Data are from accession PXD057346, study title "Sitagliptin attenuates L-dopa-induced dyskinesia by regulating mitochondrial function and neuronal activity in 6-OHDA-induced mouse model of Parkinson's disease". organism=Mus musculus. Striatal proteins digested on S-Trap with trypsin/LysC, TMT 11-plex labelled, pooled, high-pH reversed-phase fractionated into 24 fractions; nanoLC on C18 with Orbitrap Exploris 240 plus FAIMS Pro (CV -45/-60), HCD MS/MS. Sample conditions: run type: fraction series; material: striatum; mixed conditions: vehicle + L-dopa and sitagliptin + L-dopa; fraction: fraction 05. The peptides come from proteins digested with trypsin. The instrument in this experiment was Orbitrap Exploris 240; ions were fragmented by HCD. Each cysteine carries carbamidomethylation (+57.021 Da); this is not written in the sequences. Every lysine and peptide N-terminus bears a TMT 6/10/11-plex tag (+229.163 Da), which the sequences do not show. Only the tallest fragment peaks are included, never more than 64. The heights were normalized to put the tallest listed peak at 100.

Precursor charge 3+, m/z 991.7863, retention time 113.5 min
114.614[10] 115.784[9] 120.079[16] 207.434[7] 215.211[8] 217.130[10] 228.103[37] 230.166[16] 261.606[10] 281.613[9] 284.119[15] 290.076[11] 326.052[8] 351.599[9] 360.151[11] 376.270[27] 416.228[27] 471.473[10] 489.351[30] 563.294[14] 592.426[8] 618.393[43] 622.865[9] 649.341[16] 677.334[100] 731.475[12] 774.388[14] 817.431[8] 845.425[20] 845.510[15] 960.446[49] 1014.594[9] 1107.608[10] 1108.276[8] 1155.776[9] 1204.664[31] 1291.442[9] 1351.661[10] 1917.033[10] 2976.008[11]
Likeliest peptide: ADFNPADFECEEDPFDNLELK, 0.99
PTMs: only the fixed ones
Monoisotopic mass: 2972.3792 Da
Precursor mass error: -14.1 ppm
Intensity explained: 70%
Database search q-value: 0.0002
Organism: Mus musculus
Observed mass: 2972.337 Da
Stretches of unproven order: A1-D2, F8-D13, F15-D16
Fragment matches:
114.614[10] [?] 115.784[9] [?] 120.079[16] [imm F] 207.434[7] [?] 215.211[8] [?] 217.130[10] [?] 228.103[37] [?] 230.166[16] [intact tag] 261.606[10] [?] 281.613[9] [?] 284.119[15] [int PAD] 290.076[11] [int EC] 326.052[8] [?] 351.599[9] [?] 360.151[11] [int DPF] 376.270[27] [y1] 416.228[27] [b2] 471.473[10] [?] 489.351[30] [y2] 563.294[14] [b3] 592.426[8] [?] 618.393[43] [y3] 622.865[9] [?] 649.341[16] [a4] 677.334[100] [b4] 731.475[12] [y4] 774.388[14] [b5] 817.431[8] [a6] 845.425[20] [b6] 845.510[15] [y5] 960.446[49] [b7] 1014.594[9] [?] 1107.608[10] [y7] 1108.276[8] [?] 1155.776[9] [?] 1204.664[31] [y8] 1291.442[9] [?] 1351.661[10] [?] 1917.033[10] [?] 2976.008[11] [?]